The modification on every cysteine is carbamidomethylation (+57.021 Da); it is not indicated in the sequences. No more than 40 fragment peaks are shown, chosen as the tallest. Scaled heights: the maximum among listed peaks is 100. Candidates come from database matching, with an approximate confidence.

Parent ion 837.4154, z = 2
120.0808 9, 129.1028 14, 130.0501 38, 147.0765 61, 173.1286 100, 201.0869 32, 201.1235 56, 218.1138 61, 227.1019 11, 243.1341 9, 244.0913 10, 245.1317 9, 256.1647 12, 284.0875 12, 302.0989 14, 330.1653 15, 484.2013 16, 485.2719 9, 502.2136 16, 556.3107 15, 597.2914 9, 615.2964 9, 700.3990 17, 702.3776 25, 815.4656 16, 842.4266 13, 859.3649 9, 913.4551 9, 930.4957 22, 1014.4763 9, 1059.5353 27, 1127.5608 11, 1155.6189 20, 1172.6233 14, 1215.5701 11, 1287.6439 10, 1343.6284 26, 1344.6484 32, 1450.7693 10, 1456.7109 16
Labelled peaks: 147.0765: y1, 218.1138: y2, 702.3776: y6, 815.4656: y7, 930.4957: y8, 1059.5353: y9, 1172.6233: y10, 1287.6439: y11, 1344.6484: y12, 201.1235: b2, 330.1653: b3, 502.2136: b5, 615.2964: b6, 859.3649: b8, 1215.5701: b11, 1343.6284: b12, 1456.7109: b13, 130.0501: y1-NH3, 201.0869: y2-NH3, 913.4551: y8-NH3, 484.2013: b5-H2O, 597.2914: b6-H2O, 173.1286: a2, 243.1341: int. LE, 244.0913: int. DQ, 284.0875: int. EGD-H2O, 302.0989: int. EGD, 485.2719: int. LKDQ
Assignment: SLEGDLEDLKDQIAQ (0.99)
Elemental formula: C70H116N18O29
Matched intensity: 82%
Backbone bonds with an ion: 12 of 14
Order not shown by the fragments: S1-L2, K10-D11

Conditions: Source organism: Homo sapiens. Experimental condition: material: lung tissue; clinical group: lung adenocarcinoma tumor; method: nanoLC-MS/MS, Q Exactive Plus, data-dependent, label-free. Fragment ions were generated by HCD.